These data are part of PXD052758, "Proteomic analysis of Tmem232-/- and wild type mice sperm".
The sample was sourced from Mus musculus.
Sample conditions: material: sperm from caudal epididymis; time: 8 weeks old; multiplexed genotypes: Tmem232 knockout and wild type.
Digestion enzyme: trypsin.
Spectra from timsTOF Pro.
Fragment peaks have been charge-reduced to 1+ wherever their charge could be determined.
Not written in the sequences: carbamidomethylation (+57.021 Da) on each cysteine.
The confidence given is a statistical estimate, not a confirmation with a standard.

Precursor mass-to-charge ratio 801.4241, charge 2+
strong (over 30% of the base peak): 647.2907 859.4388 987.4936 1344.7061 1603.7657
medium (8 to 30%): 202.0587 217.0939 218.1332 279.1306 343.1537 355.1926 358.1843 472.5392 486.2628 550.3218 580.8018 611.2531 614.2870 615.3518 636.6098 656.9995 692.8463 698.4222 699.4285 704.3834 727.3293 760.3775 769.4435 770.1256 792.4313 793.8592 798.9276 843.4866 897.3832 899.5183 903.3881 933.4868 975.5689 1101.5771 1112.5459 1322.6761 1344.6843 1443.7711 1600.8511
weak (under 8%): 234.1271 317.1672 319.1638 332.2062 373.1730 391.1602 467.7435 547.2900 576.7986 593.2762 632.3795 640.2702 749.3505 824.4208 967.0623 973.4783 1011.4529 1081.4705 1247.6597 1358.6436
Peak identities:
b4 355.1926
b6 615.3518
y5 647.2907
internal PFLQVI 698.4222
y6 760.3775
precursor-H2O²⁺ 792.4313
y7 859.4388
y8 987.4936
y10 1247.6597
y11 1344.7061
y12 1443.7711
Match: TGVPFLQVIPCSQR [99%]
Modifications: only the fixed ones
Chemical formula: C71H116N20O20S
Calculated mass: 1600.8395 Da
Error: -3.7 ppm
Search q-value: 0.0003
Source protein: WD repeat-containing protein 11 (Wdr11, Q8K1X1)
Residues: 287-300
Order taken from the database: T1-G2, F5-L6, P10-R14